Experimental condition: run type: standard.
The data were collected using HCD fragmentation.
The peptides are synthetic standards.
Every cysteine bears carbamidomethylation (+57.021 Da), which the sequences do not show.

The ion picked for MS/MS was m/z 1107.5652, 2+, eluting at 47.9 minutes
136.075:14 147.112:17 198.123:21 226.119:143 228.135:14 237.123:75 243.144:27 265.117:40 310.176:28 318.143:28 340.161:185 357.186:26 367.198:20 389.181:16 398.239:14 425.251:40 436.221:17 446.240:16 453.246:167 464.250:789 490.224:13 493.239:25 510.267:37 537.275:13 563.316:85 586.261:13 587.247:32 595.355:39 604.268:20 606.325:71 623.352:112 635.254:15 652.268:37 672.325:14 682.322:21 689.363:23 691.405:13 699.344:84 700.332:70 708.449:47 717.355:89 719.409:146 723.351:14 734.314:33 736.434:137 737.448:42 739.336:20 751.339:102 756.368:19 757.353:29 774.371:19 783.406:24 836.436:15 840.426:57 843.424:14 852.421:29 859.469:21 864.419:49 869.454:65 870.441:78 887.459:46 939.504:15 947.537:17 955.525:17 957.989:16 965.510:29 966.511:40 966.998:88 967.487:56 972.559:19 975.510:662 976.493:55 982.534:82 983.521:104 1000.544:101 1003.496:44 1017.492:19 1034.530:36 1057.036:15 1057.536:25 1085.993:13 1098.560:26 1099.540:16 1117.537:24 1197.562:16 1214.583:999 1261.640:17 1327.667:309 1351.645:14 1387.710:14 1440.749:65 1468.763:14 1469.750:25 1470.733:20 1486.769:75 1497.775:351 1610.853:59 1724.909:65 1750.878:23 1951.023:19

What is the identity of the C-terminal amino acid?
That is lysine (K).

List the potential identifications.
TYPQNLGLLPNYGGYVPGYK (prob. 99%)

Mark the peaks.
1214.583,y11
464.250,y4
975.510,y18^2+
1497.775,y14
1327.667,y12
340.161,int. PQN
453.246,int. PQNL
226.119,int. PQ
623.352,int. PQNLGL
983.521,b9-NH3
1000.544,b9
717.355,b6
966.998,y18-NH3^2+
563.316,y5
699.344,b6-H2O
982.534,b9-H2O
870.441,b8-NH3
237.123,a2
700.332,b6-NH3
1440.749,y13
869.454,b8-H2O
1724.909,y16
1610.853,y15
840.426,y8
887.459,b8
1003.496,y9
265.117,b2
510.267,int. PQNLG
652.268,int. PNYGGY
587.247,b5-NH3
757.353,b7-NH3
310.176,y2
318.143,int. PGY
1098.560,p-H2O^2+
1057.536,y19^2+ 13C
783.406,y7
1117.537,y10
689.363,a6
1750.878,b16
198.123,int. PQ-CO
859.469,a8
367.198,y3
604.268,b5
1470.733,b14-H2O
756.368,b7-H2O
774.371,b7
147.112,y1
446.240,y4-H2O
389.181,int. YPQ
1197.562,y11-NH3
1057.036,y19^2+
398.239,int. NLGL
136.075,Y immonium
228.135,int. NL
490.224,b4
586.261,b5-H2O

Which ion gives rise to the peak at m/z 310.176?
m/z 310.176, ion y2, the last 2 residues (YK), charge 1+.

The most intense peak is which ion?
Peak at m/z 1214.583, assigned y11: the last 11 residues (PNYGGYVPGYK), charge 1+.

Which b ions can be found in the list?
b2, b4, b5, b6, b7, b8, b9 and b16.

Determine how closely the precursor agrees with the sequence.
Theoretical m/z 1107.5651; mass error +0.1 ppm.